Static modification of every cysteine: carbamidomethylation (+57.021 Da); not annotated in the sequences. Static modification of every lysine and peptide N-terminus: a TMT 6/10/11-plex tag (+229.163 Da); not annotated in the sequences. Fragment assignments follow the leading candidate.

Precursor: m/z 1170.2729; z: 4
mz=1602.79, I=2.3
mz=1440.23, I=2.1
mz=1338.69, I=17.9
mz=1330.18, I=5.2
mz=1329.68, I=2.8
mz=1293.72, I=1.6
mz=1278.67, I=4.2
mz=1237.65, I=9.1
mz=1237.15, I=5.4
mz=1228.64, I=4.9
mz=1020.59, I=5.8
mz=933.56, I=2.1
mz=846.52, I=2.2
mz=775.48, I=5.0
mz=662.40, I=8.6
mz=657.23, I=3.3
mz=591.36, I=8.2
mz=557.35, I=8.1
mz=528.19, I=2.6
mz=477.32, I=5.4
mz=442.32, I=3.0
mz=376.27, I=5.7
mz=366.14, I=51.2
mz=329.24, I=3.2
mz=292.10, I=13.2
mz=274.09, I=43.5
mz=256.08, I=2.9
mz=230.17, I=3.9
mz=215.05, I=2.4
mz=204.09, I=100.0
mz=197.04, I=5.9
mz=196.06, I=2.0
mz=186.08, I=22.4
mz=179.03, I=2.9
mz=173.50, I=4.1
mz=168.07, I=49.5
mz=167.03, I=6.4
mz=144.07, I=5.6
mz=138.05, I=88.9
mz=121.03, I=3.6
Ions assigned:
- 204.09: HexNAc oxonium
- 138.05: HexNAc fragment oxonium
- 366.14: HexHexNAc oxonium
- 168.07: HexNAc-2H2O oxonium
- 274.09: NeuAc-H2O oxonium
- 186.08: HexNAc-H2O oxonium
- 1338.69: Y1^2+
- 292.10: NeuAc oxonium
- 1237.65: Y0^2+ iso1
- 662.40: y4
- 591.36: y3
- 557.35: b3
- 1020.59: y8
- 376.27: y1
- 144.07: HexNAc fragment oxonium
- 477.32: y2
- 1237.15: Y0^2+
- 775.48: y5
- 230.17: whole tag
- 657.23: HexHexNAcNeuAc oxonium
- 329.24: b1
- 442.32: b2
- 528.19: Hex2HexNAc oxonium
- 846.52: y6
- 1440.23: Y2^2+
- 933.56: y7
- 1293.72: y11
Peptide candidates:
- VIDFN(+2204.77)CTTSSVSSALANTK, probability 0.90
Chemical formula: C184[13C]8H315N31[15N]2O97S; Calculated monoisotopic mass: 4677.0660 Da; Intensity explained: 91%; Species: Homo sapiens; Order taken from the database: F4-T8, S9-V11

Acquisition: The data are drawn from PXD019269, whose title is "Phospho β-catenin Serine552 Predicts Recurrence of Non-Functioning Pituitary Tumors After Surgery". The sample comes from Homo sapiens. Sample details: material: pituitary tumour tissue; clinical group: non-functioning pituitary tumour; extract: TiO2 phosphopeptide enrichment; tmt channels: non-invasive/non-recurrent (126), invasive (127, 129), recurrent (130); fraction: bRPLC fraction 12. Digestion enzyme: trypsin. The instrument was LTQ Orbitrap, and the fragmentation method was HCD.